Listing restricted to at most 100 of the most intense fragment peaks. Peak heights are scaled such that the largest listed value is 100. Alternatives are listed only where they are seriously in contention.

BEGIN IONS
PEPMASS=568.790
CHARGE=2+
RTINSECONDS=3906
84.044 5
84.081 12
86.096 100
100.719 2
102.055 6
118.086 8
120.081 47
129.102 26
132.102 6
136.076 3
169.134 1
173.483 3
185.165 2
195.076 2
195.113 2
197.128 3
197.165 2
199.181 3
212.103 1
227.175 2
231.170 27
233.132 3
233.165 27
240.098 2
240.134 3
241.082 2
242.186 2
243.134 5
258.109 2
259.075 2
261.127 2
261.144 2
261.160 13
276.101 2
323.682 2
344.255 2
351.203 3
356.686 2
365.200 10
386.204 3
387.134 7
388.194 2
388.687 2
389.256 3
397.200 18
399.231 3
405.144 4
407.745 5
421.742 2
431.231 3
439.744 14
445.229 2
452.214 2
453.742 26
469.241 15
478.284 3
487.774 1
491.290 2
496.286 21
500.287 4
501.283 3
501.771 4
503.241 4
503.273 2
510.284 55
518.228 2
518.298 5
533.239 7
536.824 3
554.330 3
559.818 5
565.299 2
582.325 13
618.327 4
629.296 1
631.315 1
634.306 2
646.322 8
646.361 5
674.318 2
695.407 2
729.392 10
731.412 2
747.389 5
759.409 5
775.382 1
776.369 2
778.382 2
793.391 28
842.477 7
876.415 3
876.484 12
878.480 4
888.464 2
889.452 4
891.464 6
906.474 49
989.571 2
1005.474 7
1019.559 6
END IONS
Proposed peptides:
1. KIMNM[+15.9949]IEEI (moderate)
2. KLMELNM[+15.9949]EI (very low)
3. KIM[+15.9949]NMIEEI (very low)
Species: Homo sapiens
Neutral mass: 1135.565 Da
Fragment assignments (first sequence): immonium E-H2O 84.044 | immonium K-NH3 84.081 | immonium L/I 86.096 | immonium E 102.055 | y1 132.102 | b2 242.186 | y2-H2O 243.134 | y2 261.144 | b8++ 503.241 | y4 503.273 | b5 634.306 | b6 747.389 | b8 1005.474
Another precursor seems to contribute: FLKEQM[+15.9949]ILV [z=2] - y1 118.086 | y2 231.170 | b2 261.160 | y3 344.255 | b3 389.256 | y4 491.290 | b4 518.298 | b6 793.391 | y7 876.484 | b7 906.474 | y8 989.571 | b8 1019.559

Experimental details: The sample originates from Homo sapiens. The sample: run type: fraction series; strain: SK-N-MC expressing HLA-A*02:01; material: cells; health: Ewing sarcoma; treatment: interferon gamma; dose: 100 IU/mL; time: 24 h; extract: HLA class I peptides (bb7.2 immunoprecipitation); fraction: 8. There was no protease digestion in this experiment. The mass spectrometer used was Orbitrap Fusion, with HCD as the fragmentation method.